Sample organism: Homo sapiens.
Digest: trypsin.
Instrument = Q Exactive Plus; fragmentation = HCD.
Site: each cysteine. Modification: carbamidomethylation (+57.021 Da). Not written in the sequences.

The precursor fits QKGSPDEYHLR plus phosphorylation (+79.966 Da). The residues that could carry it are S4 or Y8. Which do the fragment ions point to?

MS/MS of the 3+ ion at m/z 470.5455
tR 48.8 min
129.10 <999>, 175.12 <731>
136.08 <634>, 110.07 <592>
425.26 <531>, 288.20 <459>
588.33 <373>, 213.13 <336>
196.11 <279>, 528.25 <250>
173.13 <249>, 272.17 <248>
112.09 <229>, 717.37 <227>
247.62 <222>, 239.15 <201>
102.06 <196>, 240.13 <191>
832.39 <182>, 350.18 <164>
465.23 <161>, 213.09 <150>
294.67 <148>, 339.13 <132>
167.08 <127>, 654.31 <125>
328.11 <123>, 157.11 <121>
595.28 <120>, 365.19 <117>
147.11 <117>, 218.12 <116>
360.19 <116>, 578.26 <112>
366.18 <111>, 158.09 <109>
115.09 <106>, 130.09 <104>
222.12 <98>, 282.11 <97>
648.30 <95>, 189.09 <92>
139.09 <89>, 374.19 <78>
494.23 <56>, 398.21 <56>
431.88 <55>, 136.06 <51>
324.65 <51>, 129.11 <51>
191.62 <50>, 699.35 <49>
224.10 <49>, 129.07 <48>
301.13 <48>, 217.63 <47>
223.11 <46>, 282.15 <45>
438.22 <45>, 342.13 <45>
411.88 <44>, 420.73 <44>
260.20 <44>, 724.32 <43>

Modification at S4 explains y4 at 588.33, y5 at 717.37 and y6 at 832.39; modification at Y8 does not. Position of the modification: S4. Written out: QKGS[Phospho]PDEYHLR.

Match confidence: 99%
Identified fragments: 102.06 is Imm-E | 110.07 is Imm-H | 112.09 is Imm-R-17 | 129.11 is Imm-R | 136.08 is Imm-Y | 157.11 is y1-18 | 158.09 is y1-17 | 175.12 is y1 | 213.09 is internal-PD | 213.13 is y3^2 | 239.15 is b2-18 | 240.13 is b2-17 | 288.20 is y2 | 294.67 is y4^2 | 301.13 is internal-YH | 342.13 is internal-PDE | 350.18 is y5-18^2 | 425.26 is y3 | 465.23 is y7^2 | 528.25 is y9-98^2 | 588.33 is y4 | 595.28 is b6-98 | 699.35 is y5-18 | 717.37 is y5 | 724.32 is b7-98 | 832.39 is y6